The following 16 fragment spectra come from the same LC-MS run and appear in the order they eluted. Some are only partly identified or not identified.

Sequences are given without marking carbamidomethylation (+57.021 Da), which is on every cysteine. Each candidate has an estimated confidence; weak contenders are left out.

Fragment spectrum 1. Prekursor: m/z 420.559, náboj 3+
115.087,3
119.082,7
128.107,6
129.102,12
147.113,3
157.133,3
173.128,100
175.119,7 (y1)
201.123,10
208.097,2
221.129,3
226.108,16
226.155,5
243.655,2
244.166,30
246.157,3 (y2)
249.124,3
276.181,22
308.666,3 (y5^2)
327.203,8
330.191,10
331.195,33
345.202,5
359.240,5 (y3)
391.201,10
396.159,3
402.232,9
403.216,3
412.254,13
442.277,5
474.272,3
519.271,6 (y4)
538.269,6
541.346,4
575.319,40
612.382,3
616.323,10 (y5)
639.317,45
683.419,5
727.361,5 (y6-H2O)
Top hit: TKNGIEPCIAR via the M+1 peak [0.90]

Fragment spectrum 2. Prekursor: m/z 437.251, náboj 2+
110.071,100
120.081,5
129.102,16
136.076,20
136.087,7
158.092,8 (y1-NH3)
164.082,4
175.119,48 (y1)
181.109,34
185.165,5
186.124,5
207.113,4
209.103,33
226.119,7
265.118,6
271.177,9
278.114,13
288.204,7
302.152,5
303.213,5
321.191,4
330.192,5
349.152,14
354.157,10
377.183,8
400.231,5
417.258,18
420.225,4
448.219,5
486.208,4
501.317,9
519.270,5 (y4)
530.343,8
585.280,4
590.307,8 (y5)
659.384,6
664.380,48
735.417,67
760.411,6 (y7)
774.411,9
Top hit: LGLAGW[Trp->Kynurenin]PR [0.30]; alternatively GLLAACLR [0.10]

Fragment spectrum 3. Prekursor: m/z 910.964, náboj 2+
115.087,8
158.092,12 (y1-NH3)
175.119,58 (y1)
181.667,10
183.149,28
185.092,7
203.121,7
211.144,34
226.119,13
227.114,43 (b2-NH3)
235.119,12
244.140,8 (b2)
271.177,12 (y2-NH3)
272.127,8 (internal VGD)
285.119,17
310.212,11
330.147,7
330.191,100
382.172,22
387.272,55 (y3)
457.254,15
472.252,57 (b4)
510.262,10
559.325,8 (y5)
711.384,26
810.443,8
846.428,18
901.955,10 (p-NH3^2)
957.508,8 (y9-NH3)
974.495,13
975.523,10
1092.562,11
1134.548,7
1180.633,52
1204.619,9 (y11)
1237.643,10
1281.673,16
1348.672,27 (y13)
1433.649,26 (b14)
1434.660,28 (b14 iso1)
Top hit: SRLDGSTEQSTVGDVLR via the M+1 peak [0.90]

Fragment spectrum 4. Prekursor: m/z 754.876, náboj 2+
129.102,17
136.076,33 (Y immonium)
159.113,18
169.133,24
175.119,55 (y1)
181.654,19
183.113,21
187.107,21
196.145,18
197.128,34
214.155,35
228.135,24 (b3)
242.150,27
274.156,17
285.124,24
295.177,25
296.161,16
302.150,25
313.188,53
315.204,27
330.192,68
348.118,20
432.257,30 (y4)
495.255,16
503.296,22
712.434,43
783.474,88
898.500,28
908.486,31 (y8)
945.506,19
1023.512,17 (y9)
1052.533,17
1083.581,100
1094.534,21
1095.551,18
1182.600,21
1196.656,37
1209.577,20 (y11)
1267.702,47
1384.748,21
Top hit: GAVADADYALESAVR via the M+1 peak [0.99]

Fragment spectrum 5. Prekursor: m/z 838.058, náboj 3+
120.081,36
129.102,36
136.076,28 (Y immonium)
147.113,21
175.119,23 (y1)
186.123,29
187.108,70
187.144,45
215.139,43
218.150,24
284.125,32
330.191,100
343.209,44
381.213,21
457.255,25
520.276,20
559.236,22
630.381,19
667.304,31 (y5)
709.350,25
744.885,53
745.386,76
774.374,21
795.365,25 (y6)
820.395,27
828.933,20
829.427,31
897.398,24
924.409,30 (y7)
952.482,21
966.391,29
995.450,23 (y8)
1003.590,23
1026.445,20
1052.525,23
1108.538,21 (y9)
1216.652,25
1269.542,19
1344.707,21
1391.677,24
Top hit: LGETYDTVEIPADLAEQAEEYR [0.90]

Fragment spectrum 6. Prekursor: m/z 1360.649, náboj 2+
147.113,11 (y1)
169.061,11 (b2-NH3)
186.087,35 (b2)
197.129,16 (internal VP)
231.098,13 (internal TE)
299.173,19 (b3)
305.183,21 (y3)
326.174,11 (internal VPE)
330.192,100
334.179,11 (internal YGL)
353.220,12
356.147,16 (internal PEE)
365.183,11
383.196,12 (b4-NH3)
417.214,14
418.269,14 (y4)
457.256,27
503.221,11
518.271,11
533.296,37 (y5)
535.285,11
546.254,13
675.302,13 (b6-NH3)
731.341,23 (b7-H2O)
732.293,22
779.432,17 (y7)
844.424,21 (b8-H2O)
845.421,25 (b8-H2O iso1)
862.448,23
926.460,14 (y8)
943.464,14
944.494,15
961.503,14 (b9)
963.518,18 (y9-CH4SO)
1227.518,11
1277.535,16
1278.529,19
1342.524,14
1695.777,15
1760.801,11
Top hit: GQLTEYGLVPEEFGGDTM[Oxidation]FVDISAK via the M+1 peak [0.90]

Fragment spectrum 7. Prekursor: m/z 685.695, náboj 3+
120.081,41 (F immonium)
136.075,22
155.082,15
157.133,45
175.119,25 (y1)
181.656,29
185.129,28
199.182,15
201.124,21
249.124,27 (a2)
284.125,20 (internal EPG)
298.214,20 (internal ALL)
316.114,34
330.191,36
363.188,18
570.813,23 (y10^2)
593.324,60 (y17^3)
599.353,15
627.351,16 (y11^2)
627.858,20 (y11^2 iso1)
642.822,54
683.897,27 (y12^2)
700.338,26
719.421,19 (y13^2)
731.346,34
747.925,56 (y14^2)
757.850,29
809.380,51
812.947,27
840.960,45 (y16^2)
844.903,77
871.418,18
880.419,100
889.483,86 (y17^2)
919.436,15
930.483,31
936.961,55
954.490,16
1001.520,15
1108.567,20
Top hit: FEPGEGALLAPQSIEPSRR via the M+1 peak [0.90]

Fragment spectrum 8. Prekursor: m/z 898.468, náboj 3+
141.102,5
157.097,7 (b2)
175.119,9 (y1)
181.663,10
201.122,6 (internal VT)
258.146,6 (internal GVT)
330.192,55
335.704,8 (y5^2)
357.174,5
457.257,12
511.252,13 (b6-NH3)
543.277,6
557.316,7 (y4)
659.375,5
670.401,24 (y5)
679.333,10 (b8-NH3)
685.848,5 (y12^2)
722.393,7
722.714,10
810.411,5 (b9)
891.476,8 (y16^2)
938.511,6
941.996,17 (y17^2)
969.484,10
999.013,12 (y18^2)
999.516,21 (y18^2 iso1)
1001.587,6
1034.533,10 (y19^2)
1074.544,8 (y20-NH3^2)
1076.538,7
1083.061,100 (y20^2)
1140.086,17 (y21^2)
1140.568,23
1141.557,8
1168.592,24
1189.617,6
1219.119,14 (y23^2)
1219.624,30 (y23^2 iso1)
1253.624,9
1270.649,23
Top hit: VGVTGNPANTNALIAMTNAPDIPRER via the M+1 peak [0.99]

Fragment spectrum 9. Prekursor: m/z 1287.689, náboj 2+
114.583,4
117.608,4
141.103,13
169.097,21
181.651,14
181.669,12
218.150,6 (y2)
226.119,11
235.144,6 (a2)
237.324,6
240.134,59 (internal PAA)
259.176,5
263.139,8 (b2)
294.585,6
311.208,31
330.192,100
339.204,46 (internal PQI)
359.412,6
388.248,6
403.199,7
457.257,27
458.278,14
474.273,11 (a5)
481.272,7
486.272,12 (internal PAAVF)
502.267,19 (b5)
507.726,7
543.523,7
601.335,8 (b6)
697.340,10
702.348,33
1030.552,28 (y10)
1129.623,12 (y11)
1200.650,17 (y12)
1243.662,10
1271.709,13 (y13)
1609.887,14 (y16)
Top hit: YVPAAVFTDPQIAAVGLTENQAVAK via the M+1 peak [0.90]

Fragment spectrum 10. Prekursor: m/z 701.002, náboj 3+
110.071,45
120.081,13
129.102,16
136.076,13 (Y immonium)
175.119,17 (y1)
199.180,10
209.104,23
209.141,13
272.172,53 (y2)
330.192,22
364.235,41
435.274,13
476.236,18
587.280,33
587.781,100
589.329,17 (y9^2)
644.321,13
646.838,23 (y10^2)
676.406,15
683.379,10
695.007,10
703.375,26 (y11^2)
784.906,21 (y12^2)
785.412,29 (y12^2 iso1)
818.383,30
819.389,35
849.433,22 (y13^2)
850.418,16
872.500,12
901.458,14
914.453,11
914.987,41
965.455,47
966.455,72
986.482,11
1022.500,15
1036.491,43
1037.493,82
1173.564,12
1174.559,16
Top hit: EGSEEYLDSEKYELRPR via the M+1 peak [0.90]

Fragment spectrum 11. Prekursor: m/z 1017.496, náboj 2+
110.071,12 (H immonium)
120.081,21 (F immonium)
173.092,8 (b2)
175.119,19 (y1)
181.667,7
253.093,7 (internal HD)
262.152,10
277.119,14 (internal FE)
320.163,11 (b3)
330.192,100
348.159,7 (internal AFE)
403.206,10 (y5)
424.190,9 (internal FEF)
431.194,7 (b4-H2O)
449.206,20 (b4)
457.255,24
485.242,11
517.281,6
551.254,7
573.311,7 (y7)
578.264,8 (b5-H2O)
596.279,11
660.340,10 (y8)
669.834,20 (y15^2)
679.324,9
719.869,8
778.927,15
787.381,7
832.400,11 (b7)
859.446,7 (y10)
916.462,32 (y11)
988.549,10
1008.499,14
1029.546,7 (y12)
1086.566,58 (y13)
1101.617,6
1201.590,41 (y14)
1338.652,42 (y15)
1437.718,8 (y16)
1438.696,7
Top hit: TAFEFVHDGLGAQSGIGGGGR via the M+1 peak [0.99]

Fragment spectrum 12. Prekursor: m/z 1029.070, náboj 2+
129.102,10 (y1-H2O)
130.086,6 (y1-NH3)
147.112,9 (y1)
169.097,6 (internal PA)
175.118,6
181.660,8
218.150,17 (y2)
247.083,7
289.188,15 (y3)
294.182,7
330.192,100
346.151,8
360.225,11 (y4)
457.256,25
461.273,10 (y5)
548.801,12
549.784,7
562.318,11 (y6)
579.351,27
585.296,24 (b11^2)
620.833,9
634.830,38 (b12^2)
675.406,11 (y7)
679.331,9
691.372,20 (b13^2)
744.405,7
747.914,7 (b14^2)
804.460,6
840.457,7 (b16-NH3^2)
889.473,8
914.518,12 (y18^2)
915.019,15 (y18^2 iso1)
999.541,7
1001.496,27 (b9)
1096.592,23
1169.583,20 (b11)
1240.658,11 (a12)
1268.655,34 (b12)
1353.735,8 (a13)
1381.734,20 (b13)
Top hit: LDTALRDSEPAVILTTAAAK via the M+1 peak [0.99]

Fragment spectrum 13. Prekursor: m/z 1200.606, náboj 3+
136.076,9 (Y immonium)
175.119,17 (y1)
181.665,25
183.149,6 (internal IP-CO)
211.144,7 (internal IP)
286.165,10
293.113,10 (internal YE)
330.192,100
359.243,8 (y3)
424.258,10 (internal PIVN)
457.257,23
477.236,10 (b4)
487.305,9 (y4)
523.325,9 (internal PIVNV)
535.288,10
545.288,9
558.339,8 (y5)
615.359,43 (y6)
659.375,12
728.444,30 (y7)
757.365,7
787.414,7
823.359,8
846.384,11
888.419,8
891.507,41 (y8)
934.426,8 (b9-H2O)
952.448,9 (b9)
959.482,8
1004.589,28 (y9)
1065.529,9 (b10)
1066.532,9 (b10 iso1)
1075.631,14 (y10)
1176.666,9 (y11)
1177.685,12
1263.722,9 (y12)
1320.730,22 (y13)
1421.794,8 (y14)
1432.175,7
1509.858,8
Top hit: ALYELGM[Oxidation]TGIPIVNVNNNCSTGSTALYLGAQAIR via the M+2 peak [0.40]; alternatively ALYELGM[Oxidation]TGIPIVNVNNN[Deamidated]CSTGSTALYLGAQAIR via the M+1 peak [0.15]; alternatively ALYELGM[Oxidation]TGIPIVNVNN[Deamidated]NCSTGSTALYLGAQAIR via the M+1 peak [0.10]; alternatively ALYELGM[Oxidation]TGIPIVN[Deamidated]VNNNCSTGSTALYLGAQAIR via the M+1 peak [0.10]

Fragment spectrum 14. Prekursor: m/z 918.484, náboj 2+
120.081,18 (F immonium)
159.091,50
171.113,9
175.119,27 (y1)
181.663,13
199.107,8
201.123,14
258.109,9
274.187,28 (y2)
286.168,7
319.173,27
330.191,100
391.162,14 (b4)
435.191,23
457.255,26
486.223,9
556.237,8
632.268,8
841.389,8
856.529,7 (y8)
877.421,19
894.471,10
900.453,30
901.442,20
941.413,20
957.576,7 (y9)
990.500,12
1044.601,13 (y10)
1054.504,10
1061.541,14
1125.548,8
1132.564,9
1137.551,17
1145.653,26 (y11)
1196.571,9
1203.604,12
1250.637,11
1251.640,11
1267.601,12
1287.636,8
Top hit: DAFGADITSTGLLIADVR via the M+1 peak [0.90]

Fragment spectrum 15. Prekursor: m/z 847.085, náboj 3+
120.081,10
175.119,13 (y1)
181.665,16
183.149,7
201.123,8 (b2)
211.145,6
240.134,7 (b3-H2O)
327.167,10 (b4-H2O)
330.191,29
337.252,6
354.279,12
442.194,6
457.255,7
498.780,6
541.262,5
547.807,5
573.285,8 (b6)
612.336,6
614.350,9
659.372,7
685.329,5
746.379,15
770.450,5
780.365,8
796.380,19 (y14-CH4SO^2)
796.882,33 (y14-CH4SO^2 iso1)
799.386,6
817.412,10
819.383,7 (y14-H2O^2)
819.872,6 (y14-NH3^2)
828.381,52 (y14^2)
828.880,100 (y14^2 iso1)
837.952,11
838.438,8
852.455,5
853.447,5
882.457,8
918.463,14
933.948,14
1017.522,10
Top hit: LSGSIDVPLPPEEAWM[Oxidation]HASDLTR via the M+2 peak [0.60]

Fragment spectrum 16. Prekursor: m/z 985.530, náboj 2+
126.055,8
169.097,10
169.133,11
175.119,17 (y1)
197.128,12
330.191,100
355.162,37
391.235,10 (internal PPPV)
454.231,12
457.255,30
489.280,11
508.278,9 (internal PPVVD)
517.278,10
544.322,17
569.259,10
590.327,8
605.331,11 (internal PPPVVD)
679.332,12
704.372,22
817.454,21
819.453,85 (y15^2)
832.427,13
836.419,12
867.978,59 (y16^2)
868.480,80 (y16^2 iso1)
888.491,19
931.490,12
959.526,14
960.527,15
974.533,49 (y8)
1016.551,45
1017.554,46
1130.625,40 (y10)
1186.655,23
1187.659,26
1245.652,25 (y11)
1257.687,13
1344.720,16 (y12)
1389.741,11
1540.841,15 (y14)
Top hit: FSPPPVVDGVPFELELAR via the M+1 peak [0.90]

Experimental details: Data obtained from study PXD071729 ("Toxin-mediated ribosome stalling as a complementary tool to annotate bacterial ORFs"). The sample was taken from Mycobacterium tuberculosis H37Rv. The digest was prepared with trypsin. Tandem mass spectra were obtained on Orbitrap Eclipse.